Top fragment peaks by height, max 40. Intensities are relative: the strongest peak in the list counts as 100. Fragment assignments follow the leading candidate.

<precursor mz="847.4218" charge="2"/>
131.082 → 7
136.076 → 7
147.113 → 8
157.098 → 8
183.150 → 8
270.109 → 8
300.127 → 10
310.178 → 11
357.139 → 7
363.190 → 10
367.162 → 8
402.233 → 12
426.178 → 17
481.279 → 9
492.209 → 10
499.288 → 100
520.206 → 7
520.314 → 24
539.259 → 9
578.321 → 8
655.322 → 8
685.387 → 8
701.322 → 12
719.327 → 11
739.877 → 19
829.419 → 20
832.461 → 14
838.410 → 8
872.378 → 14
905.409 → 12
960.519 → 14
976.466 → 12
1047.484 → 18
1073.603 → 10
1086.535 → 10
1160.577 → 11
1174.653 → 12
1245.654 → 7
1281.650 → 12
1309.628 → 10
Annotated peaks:
| m/z | ion |
|---|---|
| 147.113 | y1 |
| 402.233 | y4 |
| 499.288 | y5 |
| 685.387 | y7 |
| 832.461 | y8 |
| 960.519 | y9 |
| 1073.603 | y10 |
| 1174.653 | y11 |
| 357.139 | b4 |
| 520.206 | b5 |
| 481.279 | y5-H2O |
| 157.098 | a2 |
| 492.209 | a5 |
| 838.410 | p-H2O 2+ |
| 270.109 | PDG internal |
| 136.076 | Imm-Y |
Best hit: SPDGYTLQFSVPPGTK, probability 99%
PTMs: none; Elemental formula: C77H116N18O25; Precursor mass error: -4.0 ppm; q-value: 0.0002; Protein: DNA, SC009 (AO090009000471, Q2UU40); Location: 555-570; Taxon: Aspergillus oryzae; Neutral mass: 1692.829 Da

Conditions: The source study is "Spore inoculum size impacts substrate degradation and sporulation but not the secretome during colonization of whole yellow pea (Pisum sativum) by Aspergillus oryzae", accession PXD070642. The study covers Lathyrus oleraceus and Aspergillus oryzae RIB40. Aqueous extracts of colonized peas; SDC lysis, TCEP/CAA reduction-alkylation, Lys-C/trypsin digestion, C18 cleanup; nanoLC C18 85 min gradient, Orbitrap Exploris 480 DDA HCD, technical triplicates. The sample: material: aqueous extract of colonized pea; time: 7 days; medium: whole yellow pea (solid-state fermentation). The sample was digested using trypsin. MS instrument: Orbitrap Exploris 480.